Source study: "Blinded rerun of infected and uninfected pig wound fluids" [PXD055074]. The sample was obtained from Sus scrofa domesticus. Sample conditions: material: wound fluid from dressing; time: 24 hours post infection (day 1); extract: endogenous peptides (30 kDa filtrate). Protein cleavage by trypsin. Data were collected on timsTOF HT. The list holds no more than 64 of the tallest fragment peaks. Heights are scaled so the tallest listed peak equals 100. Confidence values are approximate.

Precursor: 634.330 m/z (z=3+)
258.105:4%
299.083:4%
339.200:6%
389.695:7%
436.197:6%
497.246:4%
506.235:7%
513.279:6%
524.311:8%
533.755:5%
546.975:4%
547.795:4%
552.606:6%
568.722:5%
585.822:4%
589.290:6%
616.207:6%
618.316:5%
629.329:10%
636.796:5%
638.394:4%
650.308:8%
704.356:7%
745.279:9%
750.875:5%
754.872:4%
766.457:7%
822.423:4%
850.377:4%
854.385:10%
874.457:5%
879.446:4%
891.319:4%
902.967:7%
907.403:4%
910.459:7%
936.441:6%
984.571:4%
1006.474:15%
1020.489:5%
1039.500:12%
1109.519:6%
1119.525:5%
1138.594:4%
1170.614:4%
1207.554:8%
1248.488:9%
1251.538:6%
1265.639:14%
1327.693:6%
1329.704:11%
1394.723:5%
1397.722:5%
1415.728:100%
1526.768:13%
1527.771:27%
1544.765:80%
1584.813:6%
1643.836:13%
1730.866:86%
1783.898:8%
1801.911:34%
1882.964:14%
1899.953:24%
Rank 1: VASVESASGEAFHVGKTPK (prob. 99%)
Chemical formula: C83H133N23O28
Explained intensity: 52%
Cleavages seen: 10 of 18
Cleavage: one end was not made by the enzyme
Marked peaks: b4-H2O = 339.200, y11(2+) = 585.822, y12(2+) = 629.329, b13(2+) = 636.796, y7 = 766.457, y16(2+) = 822.423, y9 = 984.571, y11 = 1170.614, y14-H2O = 1397.722, y14 = 1415.728, y15-H2O = 1526.768, y15 = 1544.765, y16 = 1643.836, y17 = 1730.866, y18-H2O = 1783.898, y18 = 1801.911